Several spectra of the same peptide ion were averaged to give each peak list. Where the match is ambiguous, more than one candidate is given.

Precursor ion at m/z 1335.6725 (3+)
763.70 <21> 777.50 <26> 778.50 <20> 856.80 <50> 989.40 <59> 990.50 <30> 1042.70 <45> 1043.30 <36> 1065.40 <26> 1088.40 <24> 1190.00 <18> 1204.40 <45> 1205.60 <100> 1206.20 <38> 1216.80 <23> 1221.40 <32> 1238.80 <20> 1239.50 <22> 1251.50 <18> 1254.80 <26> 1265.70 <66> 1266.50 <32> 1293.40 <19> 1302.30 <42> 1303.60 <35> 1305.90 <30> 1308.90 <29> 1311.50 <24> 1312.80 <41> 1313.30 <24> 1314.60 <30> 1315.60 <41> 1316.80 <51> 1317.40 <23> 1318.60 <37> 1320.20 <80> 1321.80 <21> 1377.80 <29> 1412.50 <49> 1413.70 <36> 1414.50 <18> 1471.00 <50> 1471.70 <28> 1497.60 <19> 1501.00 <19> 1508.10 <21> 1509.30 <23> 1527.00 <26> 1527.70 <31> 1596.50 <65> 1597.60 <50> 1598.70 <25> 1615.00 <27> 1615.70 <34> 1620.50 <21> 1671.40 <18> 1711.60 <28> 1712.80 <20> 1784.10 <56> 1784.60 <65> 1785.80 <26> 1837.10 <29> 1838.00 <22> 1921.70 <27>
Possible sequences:
* KYFPETWIWDMVPLDLSGDGELPVKVPDTITEWK	very strong, 99%
Modifications: none; Monoisotopic mass: 4003.9958 Da; Bonds covered: 17 of 33
Annotation: 1205.60 [y22(2+)] | 1320.20 [y24(2+)] | 1596.50 [b12] | 989.40 [y8] | 1784.10 [y31(2+)] | 1597.60 [b12 iso1] | 1471.00 [y26(2+)] | 1412.50 [y12] | 1042.70 [y19(2+)] | 1315.60 [y11] | 1413.70 [y12 iso1] | 1527.70 [y27(2+)] | 990.50 [y8 iso1] | 1837.10 [b32(2+)] | 1377.80 [y25(2+)] | 1711.60 [y15] | 1921.70 [b15] | 1615.00 [b28(2+)] | 1065.40 [b8] | 777.50 [y6] | 1254.80 [y23(2+)] | 1088.40 [y9] | 1620.50 [y28(2+)] | 1238.80 [y32(3+)] | 1497.60 [b11] | 1251.50 [b9]

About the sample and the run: The origin of the sample is Rattus norvegicus. MS2 fragmentation method: CID. Fragment m/z values are accurate only to about 0.5.